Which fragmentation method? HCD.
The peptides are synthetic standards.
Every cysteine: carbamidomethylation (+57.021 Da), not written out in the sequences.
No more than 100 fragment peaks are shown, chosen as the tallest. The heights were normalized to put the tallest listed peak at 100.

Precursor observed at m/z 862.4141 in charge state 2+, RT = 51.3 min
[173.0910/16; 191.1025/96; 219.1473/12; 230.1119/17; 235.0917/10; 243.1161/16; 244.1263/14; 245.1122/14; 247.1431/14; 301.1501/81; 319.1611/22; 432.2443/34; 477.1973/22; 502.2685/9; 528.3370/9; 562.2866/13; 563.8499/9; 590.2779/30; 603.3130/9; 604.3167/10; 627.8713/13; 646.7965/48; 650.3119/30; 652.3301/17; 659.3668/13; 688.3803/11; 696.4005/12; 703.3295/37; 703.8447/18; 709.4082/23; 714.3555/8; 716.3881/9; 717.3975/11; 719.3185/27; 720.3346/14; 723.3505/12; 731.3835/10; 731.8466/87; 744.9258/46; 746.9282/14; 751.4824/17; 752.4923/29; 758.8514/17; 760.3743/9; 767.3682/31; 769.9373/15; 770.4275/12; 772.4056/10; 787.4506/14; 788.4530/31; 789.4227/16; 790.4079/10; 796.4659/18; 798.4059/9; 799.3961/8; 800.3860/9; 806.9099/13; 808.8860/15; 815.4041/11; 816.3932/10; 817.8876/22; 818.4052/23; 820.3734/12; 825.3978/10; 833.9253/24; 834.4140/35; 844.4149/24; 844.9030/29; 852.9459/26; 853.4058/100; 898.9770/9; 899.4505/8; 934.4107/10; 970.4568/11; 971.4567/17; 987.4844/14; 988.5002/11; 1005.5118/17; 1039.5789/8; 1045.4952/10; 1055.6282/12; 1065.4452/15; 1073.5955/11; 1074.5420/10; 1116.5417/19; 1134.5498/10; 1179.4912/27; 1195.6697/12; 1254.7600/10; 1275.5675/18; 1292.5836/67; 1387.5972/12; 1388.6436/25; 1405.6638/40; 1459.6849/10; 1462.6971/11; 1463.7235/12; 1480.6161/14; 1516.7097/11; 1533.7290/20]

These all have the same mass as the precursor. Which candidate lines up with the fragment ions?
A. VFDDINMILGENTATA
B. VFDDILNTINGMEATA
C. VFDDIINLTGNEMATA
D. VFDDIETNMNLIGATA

D, i.e. VFDDIETNMNLIGATA.

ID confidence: confident
Peaks accounted for: y2 191.1025, y4 319.1611, y5 432.2443, y7 659.3668, y8 790.4079, y10 1005.5118, y11 1134.5498, b2 247.1431, b4 477.1973, b5 590.2779, b6 719.3185, b7 820.3734, b8 934.4107, b9 1065.4452, b10 1179.4912, b11 1292.5836, b12 1405.6638, b13 1462.6971, b14 1533.7290, y2-H2O 173.0910, y3-H2O 244.1263, y4-H2O 301.1501, y8-H2O 772.4056, y10-H2O 987.4844, y11-H2O 1116.5417, y14-H2O 1459.6849, b11-NH3 1275.5675, b12-NH3 1388.6436, b14-NH3 1516.7097, a2 219.1473, a5 562.2866, precursor-H2O^2 853.4058, int GAT 230.1119